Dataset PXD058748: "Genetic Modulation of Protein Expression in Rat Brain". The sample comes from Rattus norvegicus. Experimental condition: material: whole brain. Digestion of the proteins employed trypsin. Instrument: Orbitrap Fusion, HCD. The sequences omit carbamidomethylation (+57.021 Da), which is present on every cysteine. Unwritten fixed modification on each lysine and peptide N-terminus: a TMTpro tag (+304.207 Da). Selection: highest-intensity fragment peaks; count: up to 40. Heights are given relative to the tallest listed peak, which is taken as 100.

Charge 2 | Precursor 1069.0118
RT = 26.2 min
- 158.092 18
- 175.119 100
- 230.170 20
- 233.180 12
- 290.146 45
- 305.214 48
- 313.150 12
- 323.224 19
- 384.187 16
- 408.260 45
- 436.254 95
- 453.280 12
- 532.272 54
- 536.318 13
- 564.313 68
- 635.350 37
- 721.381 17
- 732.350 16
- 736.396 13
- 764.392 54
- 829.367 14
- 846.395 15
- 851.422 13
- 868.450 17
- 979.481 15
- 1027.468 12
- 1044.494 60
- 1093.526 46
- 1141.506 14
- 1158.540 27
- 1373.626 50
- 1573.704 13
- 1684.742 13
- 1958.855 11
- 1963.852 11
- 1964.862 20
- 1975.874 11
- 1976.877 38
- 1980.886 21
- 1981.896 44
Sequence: MQAESQNPTNAELEDR
How sure: 99%
Modified residues: only the fixed ones | Mass error: +0.6 ppm | Explained intensity: 79% | Bond coverage: 12 of 15 | Protein match: Tankyrase 1 binding protein 1 (Tnks1bp1, D3ZF26) | Taxon: Rattus norvegicus | Observed mass: 2136.009 Da
Assignments: y1 = 175.12, y2 = 290.15, y4 = 532.27, y6 = 732.35, y7 = 846.40, y9 = 1044.49, y10 = 1158.54, y12 = 1373.63, y14 = 1573.70, b1 = 436.25, b2 = 564.31, b3 = 635.35, b4 = 764.39, b5 = 851.42, b6 = 979.48, b7 = 1093.53, y1-17 = 158.09, y7-17 = 829.37, y9-17 = 1027.47, y10-17 = 1141.51, y15-17 = 1684.74, a1 = 408.26, a2 = 536.32, a4 = 736.40, NPT internal = 313.15, PTNA internal = 384.19, tag ion = 305.21